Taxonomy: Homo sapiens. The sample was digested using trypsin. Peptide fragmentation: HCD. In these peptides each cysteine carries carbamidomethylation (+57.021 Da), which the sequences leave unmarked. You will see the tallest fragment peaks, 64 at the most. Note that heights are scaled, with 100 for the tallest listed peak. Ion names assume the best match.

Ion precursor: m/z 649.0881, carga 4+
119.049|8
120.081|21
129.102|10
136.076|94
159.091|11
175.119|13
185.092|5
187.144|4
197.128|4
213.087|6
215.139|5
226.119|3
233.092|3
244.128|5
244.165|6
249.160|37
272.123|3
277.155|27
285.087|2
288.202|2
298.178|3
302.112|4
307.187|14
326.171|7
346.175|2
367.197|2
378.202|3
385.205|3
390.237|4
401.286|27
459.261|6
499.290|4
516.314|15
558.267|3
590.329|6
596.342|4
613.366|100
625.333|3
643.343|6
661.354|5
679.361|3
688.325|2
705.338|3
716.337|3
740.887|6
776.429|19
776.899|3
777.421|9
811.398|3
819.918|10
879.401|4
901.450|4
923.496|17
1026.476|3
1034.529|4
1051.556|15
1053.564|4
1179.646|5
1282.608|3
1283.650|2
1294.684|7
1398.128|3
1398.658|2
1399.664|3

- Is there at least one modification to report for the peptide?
  None to report.

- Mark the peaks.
  y1+ +R = 175.12; y2+ +I = 288.20; y3+ +L = 401.29; y4+ +D = 516.31; y5+ +P = 613.37; y5++ = 307.19; y6+ +Y = 776.43; y7+ +F = 923.50; y8+ +Q = 1051.56; y9+ +K = 1179.65; y9++ = 590.33; y10+ +D = 1294.68; y11++ +W = 740.89; y13++ +SA = 819.92; y14++ +Y = 901.45; b2+ +LY = 277.16; b3+ +I = 390.24; b6+ +TTS = 679.36; y4-NH3+ = 499.29; y5-NH3+ = 596.34; y5-H2O++ = 298.18; y8-NH3+ = 1034.53; y13-NH3++ = 811.40; b6-H2O+ = 661.35; a2+ = 249.16; int. PD-CO = 185.09; int. IT-CO = 187.14; int. IT-H2O = 197.13; int. PD = 213.09; int. IT = 215.14; int. DK = 244.13; int. WD = 302.11; int. PDL = 326.17; int. YIT = 378.20; int. WDKQ = 558.27; imm F = 120.08; imm Y = 136.08; imm W = 159.09

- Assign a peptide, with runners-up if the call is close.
  LYITTSLYSAWDKQFYPDLIR - almost certain, 99%

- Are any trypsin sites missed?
  1 in total, after K13.